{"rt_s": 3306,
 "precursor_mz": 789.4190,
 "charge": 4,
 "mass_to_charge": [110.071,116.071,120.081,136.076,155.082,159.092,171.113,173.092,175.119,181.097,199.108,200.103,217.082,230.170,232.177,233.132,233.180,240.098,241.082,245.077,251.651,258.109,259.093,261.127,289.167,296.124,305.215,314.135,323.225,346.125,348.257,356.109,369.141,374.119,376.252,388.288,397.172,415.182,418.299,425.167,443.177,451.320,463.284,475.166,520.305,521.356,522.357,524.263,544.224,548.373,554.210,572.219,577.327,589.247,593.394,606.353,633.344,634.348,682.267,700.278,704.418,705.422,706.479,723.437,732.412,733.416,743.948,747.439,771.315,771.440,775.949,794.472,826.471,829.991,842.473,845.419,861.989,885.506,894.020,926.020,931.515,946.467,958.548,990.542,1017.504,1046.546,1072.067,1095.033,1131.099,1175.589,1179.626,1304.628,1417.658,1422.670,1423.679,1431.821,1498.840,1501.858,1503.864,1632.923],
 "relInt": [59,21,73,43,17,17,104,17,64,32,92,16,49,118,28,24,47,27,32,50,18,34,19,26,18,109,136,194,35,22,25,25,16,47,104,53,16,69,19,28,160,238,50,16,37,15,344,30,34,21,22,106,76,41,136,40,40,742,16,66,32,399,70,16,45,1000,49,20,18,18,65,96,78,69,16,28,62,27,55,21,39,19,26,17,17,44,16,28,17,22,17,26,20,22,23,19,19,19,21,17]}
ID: [+304.2071]-ASGGGVPTDEEQATGLEREIM[+15.9949]LAAK[+304.2071] - 0.99
Mods: a TMTpro tag on the N-terminus, oxidation on M21 and a TMTpro tag on K25
Formula: C121[13C]14H226N32[15N]4O47S
Precursor mass error: -0.1 ppm
Share of listed intensity explained: 79%
Bonds covered: 19 of 24
Protein match: Cytochrome c oxidase subunit 5B, mitochondrial (COX5B, P10606)
Order not fixed by the main ion series: P7-T8, L16-E19, I20-M21
Fragment assignments:
451.320 y1
522.357 y2
593.394 y3
706.479 y4
747.439 y10++
775.949 y11++
826.471 y12++
861.989 y13++
926.020 y14++
990.542 y15++
376.252 b1
463.284 b2
520.305 b3
577.327 b4
634.348 b5
733.416 b6
931.515 b8
1046.546 b9
1175.589 b10
1304.628 b11
1095.033 b19++
743.948 y11-CH4SO++
794.472 y12-CH4SO++
829.991 y13-CH4SO++
894.020 y14-CH4SO++
958.548 y15-CH4SO++
348.257 a1
606.353 a5
705.422 a6
155.082 int. AT-H2O
171.113 int. GL
173.092 int. AT
181.097 int. PT-H2O
199.108 int. PT
200.103 int. QA
217.082 int. TD
233.132 int. IM[+15.9949]-CO
240.098 int. EQ-H2O
241.082 int. EE-H2O
245.077 int. DE
258.109 int. EQ
259.093 int. EE
261.127 int. IM[+15.9949]
296.124 int. PTD-H2O
314.135 int. PTD
346.125 int. TDE
356.109 int. DEE-H2O
374.119 int. DEE
443.177 int. PTDE
475.166 int. TDEE
572.219 int. PTDEE
700.278 int. PTDEEQ
305.215 tag ion

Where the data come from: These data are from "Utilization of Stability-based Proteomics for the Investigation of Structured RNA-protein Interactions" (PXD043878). Species of origin: Homo sapiens. Sample conditions: strain: LNCaP; material: nuclear lysate. Peptides were generated by digestion with trypsin. Fragmentation was carried out by HCD, with Orbitrap Exploris 480 as the instrument.